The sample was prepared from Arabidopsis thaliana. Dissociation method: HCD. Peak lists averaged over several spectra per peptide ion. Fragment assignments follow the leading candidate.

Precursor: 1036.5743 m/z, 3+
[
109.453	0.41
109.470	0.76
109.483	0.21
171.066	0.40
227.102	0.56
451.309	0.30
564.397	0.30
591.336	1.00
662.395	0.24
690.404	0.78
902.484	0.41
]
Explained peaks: 564.397: y2 +IK[iTRAQ8plex], 591.336: b3 +[iTRAQ8plex]-TGQ, 690.404: b4 +V, 902.484: b6 +PD, 227.102: PE internal
Best hit: [iTRAQ8plex]-TGQVPDPTSTDNPEFQIVLSIIK[iTRAQ8plex]
Assignment confidence: uncertain, 60%